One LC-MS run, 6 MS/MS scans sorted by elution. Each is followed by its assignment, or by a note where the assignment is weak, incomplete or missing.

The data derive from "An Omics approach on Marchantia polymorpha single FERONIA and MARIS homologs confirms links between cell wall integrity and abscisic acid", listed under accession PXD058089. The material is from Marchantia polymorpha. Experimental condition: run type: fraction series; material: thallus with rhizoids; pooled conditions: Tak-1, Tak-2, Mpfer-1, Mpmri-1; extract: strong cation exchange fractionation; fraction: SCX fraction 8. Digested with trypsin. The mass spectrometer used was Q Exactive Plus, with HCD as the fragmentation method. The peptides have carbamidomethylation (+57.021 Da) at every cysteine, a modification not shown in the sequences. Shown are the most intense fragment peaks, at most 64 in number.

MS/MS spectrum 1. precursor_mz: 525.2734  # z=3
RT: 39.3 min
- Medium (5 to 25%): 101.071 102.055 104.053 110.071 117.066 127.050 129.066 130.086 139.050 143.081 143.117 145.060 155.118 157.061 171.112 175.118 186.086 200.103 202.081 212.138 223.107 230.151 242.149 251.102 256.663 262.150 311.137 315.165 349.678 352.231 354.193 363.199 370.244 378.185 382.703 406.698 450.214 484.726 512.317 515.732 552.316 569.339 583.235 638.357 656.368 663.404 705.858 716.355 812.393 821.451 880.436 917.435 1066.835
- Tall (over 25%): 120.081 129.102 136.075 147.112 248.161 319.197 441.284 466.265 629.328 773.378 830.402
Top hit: KLQAAGSSGGSYFATK picked at isotope +1
Chance of being right: 99%
Monoisotopic mass: 1571.7944 Da | From protein: ENTH domain-containing protein (Mp_6g02740, A0AAF6BMV9) | Position in protein: 348-363 | Stretches of unproven order: K1-Q3
Labelled peaks: {"immonium Q": 101.071, "int. GS-CO": 117.066, "immonium F": 120.081, "int. GS-H2O": 127.050, "int. AG": 129.066, "y1-H2O": 129.102, "y1-NH3": 130.086, "immonium Y": 136.075, "int. AA": 143.081, "int. GS": 145.060, "y1": 147.112, "int. QA": 200.103, "int. SGG": 202.081, "b4-H2O^2+": 212.138, "int. SY-CO": 223.107, "y2-H2O": 230.151, "int. LQ": 242.149, "y2": 248.161, "int. SY": 251.102, "b5^2+": 256.663, "int. YF": 311.137, "y5^2+": 315.165, "y3": 319.197, "y6-H2O^2+": 349.678, "b3-H2O": 352.231, "b8-H2O^2+": 363.199, "b3": 370.244, "y7-H2O^2+": 378.185, "y8-H2O^2+": 406.698, "b4": 441.284, "y9-H2O^2+": 450.214, "y4": 466.265, "b5": 512.317, "b6-NH3": 552.316, "b6": 569.339, "y5": 629.328, "b7-H2O": 638.357, "b7": 656.368, "y6": 716.355, "y7": 773.378, "y8-H2O": 812.393, "y8": 830.402, "y9": 917.435}

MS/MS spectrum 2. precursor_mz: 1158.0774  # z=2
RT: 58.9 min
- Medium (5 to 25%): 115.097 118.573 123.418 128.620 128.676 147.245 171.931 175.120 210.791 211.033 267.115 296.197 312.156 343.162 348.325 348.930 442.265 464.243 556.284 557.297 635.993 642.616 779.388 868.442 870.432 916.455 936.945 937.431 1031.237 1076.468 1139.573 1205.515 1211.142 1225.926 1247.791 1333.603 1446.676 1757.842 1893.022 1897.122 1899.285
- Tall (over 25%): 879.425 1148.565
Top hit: LTVQDPVDIKECHSVETSTR picked at isotope +1
Chance of being right: 99%
Monoisotopic mass: 2313.1271 Da | From protein: Uncharacterized protein (Mp_3g13440, A0AAF6B0E9) | Position in protein: 67-86 | Stretches of unproven order: L1-Q4, P6-D8, S14-E16, T17-T19
Labelled peaks: {"y1": 175.120, "b3-H2O": 296.197, "int. DPV": 312.156, "int. VQD": 343.162, "b4": 442.265, "y4": 464.243, "b5": 557.297, "y7": 779.388, "b8": 868.442, "y15-H2O^2+": 870.432, "y15^2+": 879.425, "y8": 916.455, "y16^2+": 936.945, "y9": 1076.468, "prec-H2O^2+": 1148.565, "y10": 1205.515, "y11": 1333.603, "y12": 1446.676, "y15": 1757.842}

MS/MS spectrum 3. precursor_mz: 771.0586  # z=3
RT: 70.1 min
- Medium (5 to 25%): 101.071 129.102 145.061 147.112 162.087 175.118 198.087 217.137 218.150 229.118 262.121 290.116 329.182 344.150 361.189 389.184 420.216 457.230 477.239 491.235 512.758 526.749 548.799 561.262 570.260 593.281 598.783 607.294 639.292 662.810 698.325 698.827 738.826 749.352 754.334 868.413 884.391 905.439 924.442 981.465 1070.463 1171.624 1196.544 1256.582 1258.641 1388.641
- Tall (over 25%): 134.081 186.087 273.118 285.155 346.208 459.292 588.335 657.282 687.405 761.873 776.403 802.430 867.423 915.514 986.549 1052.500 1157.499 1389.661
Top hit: IMM[Oxidation]HQPLGGASGQAIDVEIQAK picked at isotope +1
Chance of being right: 55%
Other possibilities: IM[Oxidation]MHQPLGGASGQAIDVEIQAK picked at isotope +1 (confidence 35%); IMMH[Oxidation]QPLGGASGQAIDVEIQAK picked at isotope +1 (confidence 5%)
From protein: ATP-dependent Clp protease proteolytic subunit (AXG93_154s1140, A0A176VID4) | Position in protein: 208-229
Labelled peaks (top candidate): {"immonium Q": 101.071, "y1-H2O": 129.102, "int. SG": 145.061, "y1": 147.112, "int. GQ": 186.087, "a2": 217.137, "y2": 218.150, "int. ID": 229.118, "int. SGQ": 273.118, "y3-NH3": 329.182, "y3": 346.208, "int. IDVE": 457.230, "y4": 459.292, "b9^2+": 491.235, "b10^2+": 526.749, "y10-H2O^2+": 548.799, "b11-H2O^2+": 561.262, "y5": 588.335, "b12^2+": 598.783, "b5": 657.282, "b13^2+": 662.810, "y6": 687.405, "b14^2+": 698.325, "b14^2+ isotope": 698.827, "b6": 754.334, "y7": 802.430, "b7": 867.423, "y8": 915.514, "b8": 924.442, "b9": 981.465, "y9": 986.549, "b10": 1052.500, "y11": 1171.624, "b12": 1196.544}

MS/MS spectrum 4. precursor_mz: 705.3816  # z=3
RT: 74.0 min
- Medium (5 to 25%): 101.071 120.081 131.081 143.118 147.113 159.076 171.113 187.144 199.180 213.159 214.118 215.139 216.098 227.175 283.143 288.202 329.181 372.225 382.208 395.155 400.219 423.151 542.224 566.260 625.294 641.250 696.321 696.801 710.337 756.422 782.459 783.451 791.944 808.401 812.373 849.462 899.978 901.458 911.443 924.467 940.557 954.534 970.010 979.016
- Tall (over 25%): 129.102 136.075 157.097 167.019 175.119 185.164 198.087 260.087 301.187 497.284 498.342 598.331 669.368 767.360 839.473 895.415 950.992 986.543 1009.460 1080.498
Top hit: IVVSVDGEVHVDKPTSYLR picked at isotope +1
Chance of being right: 40%
Labelled peaks: {"immonium Y": 136.075, "y1": 175.119, "a2": 185.164, "b2": 213.159, "y2": 288.202, "y14^2+": 808.401, "y16^2+": 901.458, "y17^2+": 950.992, "b18^2+": 970.010}

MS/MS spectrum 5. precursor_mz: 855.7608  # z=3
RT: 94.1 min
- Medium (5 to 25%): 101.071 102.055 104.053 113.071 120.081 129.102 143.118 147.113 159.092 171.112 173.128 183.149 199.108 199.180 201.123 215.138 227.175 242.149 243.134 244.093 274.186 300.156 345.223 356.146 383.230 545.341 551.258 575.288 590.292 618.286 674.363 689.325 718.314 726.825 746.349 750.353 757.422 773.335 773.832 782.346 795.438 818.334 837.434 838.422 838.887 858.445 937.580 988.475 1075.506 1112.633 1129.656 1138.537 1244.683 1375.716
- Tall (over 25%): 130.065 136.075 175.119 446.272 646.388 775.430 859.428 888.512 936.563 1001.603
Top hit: M[Oxidation]KENVAGIESNMDQLLETVTAVR picked at isotope +1
Chance of being right: 99%
Monoisotopic mass: 2563.2622 Da | Stretches of unproven order: M1-V5
Labelled peaks: {"immonium Q": 101.071, "immonium E": 102.055, "immonium M": 104.053, "int. VA-CO": 143.118, "int. VA": 171.112, "int. TV-CO": 173.128, "y1": 175.119, "int. LL-CO": 199.180, "int. TV": 201.123, "int. IE-CO": 215.138, "int. LL": 227.175, "int. QL": 242.149, "int. IE": 243.134, "int. EN": 244.093, "y2": 274.186, "int. GIE": 300.156, "y3": 345.223, "y4": 446.272, "y5": 545.341, "a5": 590.292, "b5": 618.286, "y6": 646.388, "b6": 689.325, "b13^2+": 718.314, "b7": 746.349, "y7-H2O": 757.422, "b14-H2O^2+": 773.335, "b14-NH3^2+": 773.832, "y7": 775.430, "b14^2+": 782.346, "b8-CH4SO": 795.438, "b15^2+": 838.887, "b8": 859.428, "y8": 888.512, "b9": 988.475, "y9": 1001.603, "b10": 1075.506, "y10-NH3": 1112.633, "y10": 1129.656, "y11": 1244.683, "y12": 1375.716}

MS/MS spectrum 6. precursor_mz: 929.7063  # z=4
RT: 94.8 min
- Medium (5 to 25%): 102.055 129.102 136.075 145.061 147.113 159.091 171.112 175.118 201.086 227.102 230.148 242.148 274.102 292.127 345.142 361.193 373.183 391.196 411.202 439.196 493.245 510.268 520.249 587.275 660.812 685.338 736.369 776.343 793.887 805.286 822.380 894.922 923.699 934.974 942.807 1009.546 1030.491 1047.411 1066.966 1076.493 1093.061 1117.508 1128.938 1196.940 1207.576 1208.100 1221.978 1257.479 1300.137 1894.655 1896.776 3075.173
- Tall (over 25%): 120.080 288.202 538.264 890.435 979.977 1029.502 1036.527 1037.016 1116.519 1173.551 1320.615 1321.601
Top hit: CSTLQWNPENATQLIVASDDDRSPSLQVWDLR picked at isotope +1
Chance of being right: 85%
Monoisotopic mass: 3713.7744 Da | Stretches of unproven order: C1-W6, N7-E9, N10-Q13, V16-A17, S18-D19, D20-D30
Labelled peaks: {"immonium E": 102.055, "immonium W": 159.091, "y1": 175.118, "y2": 288.202, "b6": 776.343, "y13^2+": 793.887, "y15^2+": 894.922, "y17^2+": 979.977, "y18^2+": 1036.527, "y19^2+": 1093.061, "y23^2+": 1300.137}